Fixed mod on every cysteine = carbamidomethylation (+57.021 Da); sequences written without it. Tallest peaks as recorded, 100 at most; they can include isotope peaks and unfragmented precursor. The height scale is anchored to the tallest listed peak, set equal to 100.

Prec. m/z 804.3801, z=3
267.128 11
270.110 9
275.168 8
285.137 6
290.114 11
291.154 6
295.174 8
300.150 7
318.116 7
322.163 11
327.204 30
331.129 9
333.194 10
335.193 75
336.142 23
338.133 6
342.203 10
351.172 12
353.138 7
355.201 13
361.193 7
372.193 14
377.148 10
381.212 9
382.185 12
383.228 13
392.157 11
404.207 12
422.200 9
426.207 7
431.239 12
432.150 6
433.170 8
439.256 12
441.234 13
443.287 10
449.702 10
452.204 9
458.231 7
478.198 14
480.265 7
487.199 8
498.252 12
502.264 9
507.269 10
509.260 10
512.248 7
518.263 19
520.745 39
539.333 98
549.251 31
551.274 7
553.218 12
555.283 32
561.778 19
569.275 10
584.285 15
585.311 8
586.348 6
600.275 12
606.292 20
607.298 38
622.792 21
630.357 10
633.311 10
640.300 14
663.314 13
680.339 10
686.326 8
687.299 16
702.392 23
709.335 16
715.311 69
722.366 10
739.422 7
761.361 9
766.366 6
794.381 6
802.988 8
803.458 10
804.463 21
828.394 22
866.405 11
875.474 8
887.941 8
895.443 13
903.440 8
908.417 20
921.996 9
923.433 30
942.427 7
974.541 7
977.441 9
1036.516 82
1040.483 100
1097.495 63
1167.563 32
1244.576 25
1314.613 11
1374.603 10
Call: KFGGDTPYGIMFGPDICGYSTK, probability 99%
Calculated mass: 2410.0974 Da
Mass error: +8.8 ppm
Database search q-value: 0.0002
Interpreted peaks:
* 335.193 = y3 +STK
* 498.252 = y4 +Y
* 555.283 = y5 +G
* 715.311 = y6 +C
* 828.394 = y7 +I
* 1040.483 = y9 +PD
* 520.745 = y9^2
* 1097.495 = y10 +G
* 549.251 = y10^2
* 1244.576 = y11 +F
* 622.792 = y11^2
* 333.194 = b3 +KFG
* 606.292 = b6 +GDT
* 866.405 = b8 +PY
* 923.433 = b9 +G
* 1036.516 = b10 +I
* 1167.563 = b11 +M
* 584.285 = b11^2
* 1314.613 = b12 +F
* 686.326 = b13^2 +G
* 270.110 = int(GPD)
* 331.129 = int(GGDT)
* 336.142 = int(MFG)
* 377.148 = int(FGGD)

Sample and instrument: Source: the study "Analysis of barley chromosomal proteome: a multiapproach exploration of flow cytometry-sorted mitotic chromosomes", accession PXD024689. The sample was obtained from Hordeum vulgare. Recorded for this sample: strain: Morex. The digesting enzyme was trypsin. Analysis was carried out on maXis.